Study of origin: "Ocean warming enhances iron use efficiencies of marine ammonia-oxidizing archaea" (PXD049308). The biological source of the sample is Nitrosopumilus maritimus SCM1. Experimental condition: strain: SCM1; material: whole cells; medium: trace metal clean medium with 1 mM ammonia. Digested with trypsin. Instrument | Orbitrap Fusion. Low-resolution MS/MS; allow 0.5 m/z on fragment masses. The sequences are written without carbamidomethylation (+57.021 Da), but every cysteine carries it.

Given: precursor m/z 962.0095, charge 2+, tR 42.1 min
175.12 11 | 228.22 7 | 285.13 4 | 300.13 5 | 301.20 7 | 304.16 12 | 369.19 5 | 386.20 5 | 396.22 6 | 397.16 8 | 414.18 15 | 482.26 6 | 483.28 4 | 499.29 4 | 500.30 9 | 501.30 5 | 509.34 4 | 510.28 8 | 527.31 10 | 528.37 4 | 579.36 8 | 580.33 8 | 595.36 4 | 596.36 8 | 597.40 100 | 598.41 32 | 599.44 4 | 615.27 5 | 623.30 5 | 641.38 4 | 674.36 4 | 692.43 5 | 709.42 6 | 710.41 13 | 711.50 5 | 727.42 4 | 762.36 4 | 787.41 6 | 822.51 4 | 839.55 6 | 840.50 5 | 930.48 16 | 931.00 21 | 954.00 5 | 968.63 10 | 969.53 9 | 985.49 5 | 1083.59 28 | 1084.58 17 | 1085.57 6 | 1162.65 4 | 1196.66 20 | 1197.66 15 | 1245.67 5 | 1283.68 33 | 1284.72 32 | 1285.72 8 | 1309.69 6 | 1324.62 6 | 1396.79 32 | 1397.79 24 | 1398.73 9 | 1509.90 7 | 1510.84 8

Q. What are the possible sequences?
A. LNGEILSLDEEIPPLDR
Confidence: 0.99
Also possible: nothing close

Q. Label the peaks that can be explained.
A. y1 at 175.12; y4 at 500.30; y5 at 597.40; y7 at 839.55; y8 at 968.63; y9 at 1083.59; y10 at 1196.66; y11 at 1283.68; y12 at 1396.79; y13 at 1509.90; b2 at 228.22; b3 at 285.13; b4 at 414.18; b5 at 527.31; b7 at 727.42; b8 at 840.50; y4-H2O at 482.26; y5-H2O at 579.36; y6-H2O at 692.43; b4-H2O at 396.22; b4-NH3 at 397.16; b5-H2O at 509.34; b5-NH3 at 510.28; b6-NH3 at 623.30; b7-H2O at 709.42; b12-NH3 at 1309.69; a5 at 499.29; y6 or b7-NH3 at 710.41; b5 13C at 528.37; y5 13C at 598.41; y10 13C at 1197.66; y11 13C at 1284.72; y12 13C at 1397.79; y13 13C at 1510.84